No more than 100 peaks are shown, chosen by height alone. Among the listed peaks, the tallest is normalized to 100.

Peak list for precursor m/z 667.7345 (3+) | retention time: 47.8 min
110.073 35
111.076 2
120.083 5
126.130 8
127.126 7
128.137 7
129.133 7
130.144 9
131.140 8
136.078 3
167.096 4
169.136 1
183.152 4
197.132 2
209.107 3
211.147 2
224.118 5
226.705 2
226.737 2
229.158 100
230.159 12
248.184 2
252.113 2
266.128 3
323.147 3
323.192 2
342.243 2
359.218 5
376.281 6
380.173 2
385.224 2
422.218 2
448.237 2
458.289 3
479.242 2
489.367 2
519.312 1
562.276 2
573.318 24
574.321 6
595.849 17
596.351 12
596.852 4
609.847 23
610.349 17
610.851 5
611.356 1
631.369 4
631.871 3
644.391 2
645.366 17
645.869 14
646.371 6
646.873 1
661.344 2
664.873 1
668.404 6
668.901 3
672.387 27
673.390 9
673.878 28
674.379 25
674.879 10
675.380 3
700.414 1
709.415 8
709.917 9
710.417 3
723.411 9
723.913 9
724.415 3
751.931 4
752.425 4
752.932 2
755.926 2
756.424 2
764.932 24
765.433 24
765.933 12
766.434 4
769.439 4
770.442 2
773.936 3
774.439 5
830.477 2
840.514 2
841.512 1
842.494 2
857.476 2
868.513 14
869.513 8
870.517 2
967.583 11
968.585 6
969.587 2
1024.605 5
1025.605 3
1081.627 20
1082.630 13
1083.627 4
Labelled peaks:
229.158  y2+
342.243  y3+
359.218  b1+
458.289  b2+
573.318  b3+
672.387  b4+
769.439  b5+
868.513  b6+
967.583  b7+
1024.605  b8+
1081.627  b9+
609.847  b10++
645.366  b11++
673.878  b12++
723.411  b13++
773.936  b14++
830.477  b15++
211.147  y2-H2O+
664.873  b12-H2O++
764.932  b14-H2O++
644.391  a4+
840.514  a6+
169.136  internal-VP-CO
197.132  internal-VP
209.107  internal-HA
252.113  internal-GGH
266.128  internal-GHA
323.147  internal-GGHA
110.073  immonium H
126.130  reporter ion
127.126  reporter ion
128.137  reporter ion
129.133  reporter ion
130.144  reporter ion
131.140  reporter ion
111.076  immonium H isotope
230.159  y2+ isotope
574.321  b3+ isotope
610.349  b10++ isotope
610.851  b10++ 2nd isotope
611.356  b10++ 3rd isotope
645.869  b11++ isotope
646.371  b11++ 2nd isotope
646.873  b11++ 3rd isotope
673.390  b4+ isotope
674.379  b12++ isotope
674.879  b12++ 2nd isotope
675.380  b12++ 3rd isotope
723.913  b13++ isotope
724.415  b13++ 2nd isotope
765.433  b14-H2O++ isotope
765.933  b14-H2O++ 2nd isotope
766.434  b14-H2O++ 3rd isotope
770.442  b5+ isotope
774.439  b14++ isotope
841.512  a6+ isotope
869.513  b6+ isotope
870.517  b6+ 2nd isotope
968.585  b7+ isotope
969.587  b7+ 2nd isotope
1025.605  b8+ isotope
1082.630  b9+ isotope
1083.627  b9+ 2nd isotope
Rank 1: [+229.1629]-EVDVPVVGGHAGVTILPL
Confidence: 0.99
Alternatives: none in contention
Error: +15.4 ppm | Cleavages seen: 16 of 17 | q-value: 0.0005 | Peptide ends: one end was not made by the enzyme

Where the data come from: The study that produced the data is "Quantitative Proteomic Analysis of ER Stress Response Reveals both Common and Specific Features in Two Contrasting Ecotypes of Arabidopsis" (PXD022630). The biological material was derived from Arabidopsis thaliana. Whole 9-day-old seedlings treated 12 h with 5 µg/mL tunicamycin or untreated; urea lysis, TCA precipitation, trypsin digestion, TMT labelling, high-pH reverse-phase fractionation, nanoLC-MS/MS on Q Exactive Plus. Sample details: material: whole seedlings. Digested with trypsin. Dissociation method: HCD.